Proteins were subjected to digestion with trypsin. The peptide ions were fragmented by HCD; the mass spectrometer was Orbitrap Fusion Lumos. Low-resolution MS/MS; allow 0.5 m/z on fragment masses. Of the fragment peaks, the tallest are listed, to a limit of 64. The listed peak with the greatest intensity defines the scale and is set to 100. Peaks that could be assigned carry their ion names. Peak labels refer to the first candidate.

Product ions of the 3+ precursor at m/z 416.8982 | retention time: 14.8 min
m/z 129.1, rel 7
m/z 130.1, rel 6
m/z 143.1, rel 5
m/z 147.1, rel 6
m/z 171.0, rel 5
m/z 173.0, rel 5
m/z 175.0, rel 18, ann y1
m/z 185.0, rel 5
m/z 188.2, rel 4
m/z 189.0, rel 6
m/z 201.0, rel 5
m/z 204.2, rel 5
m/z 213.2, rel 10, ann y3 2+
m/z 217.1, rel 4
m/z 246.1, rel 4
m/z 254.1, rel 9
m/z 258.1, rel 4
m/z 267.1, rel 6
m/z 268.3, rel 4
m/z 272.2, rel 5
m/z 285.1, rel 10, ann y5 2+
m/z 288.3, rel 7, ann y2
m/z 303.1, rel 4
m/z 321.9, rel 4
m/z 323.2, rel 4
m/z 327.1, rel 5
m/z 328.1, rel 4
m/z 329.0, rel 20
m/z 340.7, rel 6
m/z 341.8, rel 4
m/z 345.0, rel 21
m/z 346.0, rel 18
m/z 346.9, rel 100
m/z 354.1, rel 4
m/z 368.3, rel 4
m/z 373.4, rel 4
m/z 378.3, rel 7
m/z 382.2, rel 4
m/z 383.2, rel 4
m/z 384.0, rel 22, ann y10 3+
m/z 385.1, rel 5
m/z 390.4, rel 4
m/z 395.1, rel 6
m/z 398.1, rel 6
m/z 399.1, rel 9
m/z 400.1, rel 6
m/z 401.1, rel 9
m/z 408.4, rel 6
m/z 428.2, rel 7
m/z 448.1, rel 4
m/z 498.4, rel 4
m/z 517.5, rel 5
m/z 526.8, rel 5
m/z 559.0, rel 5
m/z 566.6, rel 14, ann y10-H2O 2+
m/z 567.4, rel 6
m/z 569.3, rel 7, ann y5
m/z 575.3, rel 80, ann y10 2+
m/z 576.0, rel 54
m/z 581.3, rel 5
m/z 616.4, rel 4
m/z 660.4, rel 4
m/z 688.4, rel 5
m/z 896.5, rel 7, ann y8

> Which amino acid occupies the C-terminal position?
Arginine [R].

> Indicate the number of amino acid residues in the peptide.
Number of residues: 11.

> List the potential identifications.
VPRPTEGSHLR, 99%

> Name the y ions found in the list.
y1, y2, y3, y5, y8 and y10.

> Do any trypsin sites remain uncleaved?
Missed sites: 0.

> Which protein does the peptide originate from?
Myotubularin-related protein 13 (Sbf2, E9PXF8), residues 477 to 487.